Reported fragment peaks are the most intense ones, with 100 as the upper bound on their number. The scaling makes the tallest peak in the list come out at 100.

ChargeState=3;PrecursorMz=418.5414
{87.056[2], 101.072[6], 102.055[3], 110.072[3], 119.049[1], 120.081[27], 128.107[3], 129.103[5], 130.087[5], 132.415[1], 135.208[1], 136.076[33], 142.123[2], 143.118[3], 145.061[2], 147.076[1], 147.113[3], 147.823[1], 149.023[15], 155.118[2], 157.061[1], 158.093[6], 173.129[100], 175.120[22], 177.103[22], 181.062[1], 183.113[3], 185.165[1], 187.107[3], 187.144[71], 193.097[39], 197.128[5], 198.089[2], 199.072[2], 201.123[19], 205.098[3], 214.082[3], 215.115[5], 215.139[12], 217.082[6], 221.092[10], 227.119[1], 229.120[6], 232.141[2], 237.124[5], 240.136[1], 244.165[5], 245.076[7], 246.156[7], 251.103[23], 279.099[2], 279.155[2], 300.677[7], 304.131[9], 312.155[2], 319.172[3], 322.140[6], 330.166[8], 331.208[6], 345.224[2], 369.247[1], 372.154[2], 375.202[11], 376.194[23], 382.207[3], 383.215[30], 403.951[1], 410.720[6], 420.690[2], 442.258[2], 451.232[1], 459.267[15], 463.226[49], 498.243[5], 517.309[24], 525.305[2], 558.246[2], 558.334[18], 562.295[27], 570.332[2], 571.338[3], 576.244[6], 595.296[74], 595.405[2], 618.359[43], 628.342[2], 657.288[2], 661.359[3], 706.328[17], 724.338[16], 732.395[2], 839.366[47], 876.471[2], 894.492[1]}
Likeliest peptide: SLTLDEPDHAR (confidence 99%)
Modifications: none | Chemical formula: C52H84N16O20 | Matched intensity: 36% | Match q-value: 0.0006 | Taxon: Verticillium dahliae | Observed mass: 1252.602 Da | Order not shown by the fragments: S1-L2, T3-L4
Labelled peaks:
ion	m/z
y1	175.12
y2	246.16
y3	383.22
y4	498.24
y5	595.30
y6	724.34
y7	839.37
b2	201.12
y1-NH3	158.09
y6-H2O	706.33
b2-H2O	183.11
a2	173.13
int TLD-H2O	312.16
int TLD	330.17
Imm-E	102.06
Imm-H	110.07

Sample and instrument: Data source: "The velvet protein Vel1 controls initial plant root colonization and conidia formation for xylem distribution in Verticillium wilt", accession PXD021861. The sample material stems from Verticillium dahliae JR2. Sample details: strain: JR2; material: mycelium; medium: potato dextrose medium; time: 72 h growth; extract: GFP-Trap affinity pull-down. The protease here was trypsin. Recorded on Q Exactive HF. Charge deconvolution was applied to those fragments whose charge was readable.